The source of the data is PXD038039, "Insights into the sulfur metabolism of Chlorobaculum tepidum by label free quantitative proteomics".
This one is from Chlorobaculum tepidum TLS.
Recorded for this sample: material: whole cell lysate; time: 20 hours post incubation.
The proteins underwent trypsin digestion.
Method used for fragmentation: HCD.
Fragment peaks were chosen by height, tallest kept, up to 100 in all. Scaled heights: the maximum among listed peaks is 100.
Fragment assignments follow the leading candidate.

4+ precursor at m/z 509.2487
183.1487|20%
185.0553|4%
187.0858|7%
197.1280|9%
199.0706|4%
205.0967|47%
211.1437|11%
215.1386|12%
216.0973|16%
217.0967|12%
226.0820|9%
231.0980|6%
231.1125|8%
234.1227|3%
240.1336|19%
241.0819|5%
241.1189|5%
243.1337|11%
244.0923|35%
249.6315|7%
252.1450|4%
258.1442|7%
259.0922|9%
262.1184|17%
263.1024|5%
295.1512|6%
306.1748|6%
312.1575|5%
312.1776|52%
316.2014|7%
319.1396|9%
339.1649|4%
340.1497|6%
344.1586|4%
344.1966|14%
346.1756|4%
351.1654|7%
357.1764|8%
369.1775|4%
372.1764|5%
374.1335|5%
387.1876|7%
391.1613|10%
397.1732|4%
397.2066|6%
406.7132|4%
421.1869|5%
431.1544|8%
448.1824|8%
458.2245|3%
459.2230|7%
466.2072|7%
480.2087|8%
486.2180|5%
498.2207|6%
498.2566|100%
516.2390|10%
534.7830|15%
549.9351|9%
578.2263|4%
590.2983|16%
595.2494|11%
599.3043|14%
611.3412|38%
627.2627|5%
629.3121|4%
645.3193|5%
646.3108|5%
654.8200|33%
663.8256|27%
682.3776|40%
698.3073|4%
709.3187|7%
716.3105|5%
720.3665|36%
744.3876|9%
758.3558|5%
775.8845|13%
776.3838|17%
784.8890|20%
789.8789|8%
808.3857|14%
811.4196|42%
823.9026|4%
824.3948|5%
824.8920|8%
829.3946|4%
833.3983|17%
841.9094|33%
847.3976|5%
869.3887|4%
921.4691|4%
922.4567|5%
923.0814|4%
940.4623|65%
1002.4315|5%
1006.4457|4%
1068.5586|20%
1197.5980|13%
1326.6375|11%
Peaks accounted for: 312.18 (y2); 498.26 (y3); 249.63 (y3++); 611.34 (y4); 306.17 (y4++); 682.38 (y5); 811.42 (y6); 940.46 (y7); 1068.56 (y8); 534.78 (y8++); 1197.60 (y9); 599.30 (y9++); 1326.64 (y10); 663.83 (y10++); 720.37 (y11++); 784.89 (y12++); 841.91 (y13++); 458.22 (y14++++); 205.10 (b2); 466.21 (b4); 595.25 (b5); 295.15 (y2-NH3); 241.12 (y3-NH3++); 397.21 (y6-H2O++); 922.46 (y7-H2O); 590.30 (y9-H2O++); 654.82 (y10-H2O++); 775.88 (y12-H2O++); 833.40 (y13-NH3++); 187.09 (b2-H2O); 578.23 (b5-NH3); 215.14 (int. EI-CO); 216.10 (int. NE-CO); 226.08 (int. NE-H2O); 231.10 (int. EE-CO); 234.12 (int. FN-CO); 240.13 (int. EK-H2O); 241.08 (int. EE-H2O); 243.13 (int. EI); 244.09 (int. NE); 258.14 (int. EK); 259.09 (int. EE); 262.12 (int. FN); 319.14 (int. GFN); 339.16 (int. NEI-H2O); 357.18 (int. NEI); 369.18 (int. EEK-H2O); 372.18 (int. EIE); 387.19 (int. EEK); 391.16 (int. FNE); 448.18 (int. GFNE); 486.22 (int. NEIE); 776.38 (y12-H2O++ iso1)
Interpretation: FGFNEIEEKEEALWHR, 99%
Elemental formula: C93H132N24O28; Intensity explained: 75%; Bonds covered: 13 of 15; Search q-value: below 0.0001; Species: Chlorobaculum tepidum; Residues the ladder does not order: F1-G2, H15-R16